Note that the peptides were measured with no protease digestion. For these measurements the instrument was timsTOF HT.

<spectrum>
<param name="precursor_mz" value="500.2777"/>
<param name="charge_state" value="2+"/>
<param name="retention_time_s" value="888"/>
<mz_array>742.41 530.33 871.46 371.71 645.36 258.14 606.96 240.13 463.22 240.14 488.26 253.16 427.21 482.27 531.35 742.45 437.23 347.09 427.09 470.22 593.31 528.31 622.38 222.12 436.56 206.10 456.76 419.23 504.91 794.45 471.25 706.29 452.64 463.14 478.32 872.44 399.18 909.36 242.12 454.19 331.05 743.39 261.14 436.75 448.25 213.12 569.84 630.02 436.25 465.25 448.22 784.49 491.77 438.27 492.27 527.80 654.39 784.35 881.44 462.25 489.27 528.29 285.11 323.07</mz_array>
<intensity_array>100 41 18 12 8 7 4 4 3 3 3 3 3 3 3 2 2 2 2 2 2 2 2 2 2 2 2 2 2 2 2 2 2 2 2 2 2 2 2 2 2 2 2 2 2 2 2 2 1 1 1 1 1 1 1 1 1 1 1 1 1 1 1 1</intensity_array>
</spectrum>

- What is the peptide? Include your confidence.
  KEPDLRLE
Certainty: very strong, 99%

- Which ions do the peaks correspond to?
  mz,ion
240.13,b2-H2O
258.14,b2
261.14,y2
371.71,y6++
470.22,b4
491.77,precursor-NH3++
530.33,y4
645.36,y5
742.41,y6
871.46,y7

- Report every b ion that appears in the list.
  b2 and b4.

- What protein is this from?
  Secretogranin-2 (Scg2, Q03517), residues 38 to 45.

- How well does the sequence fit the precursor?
  Theoretical m/z 500.2771; mass error +1.2 ppm.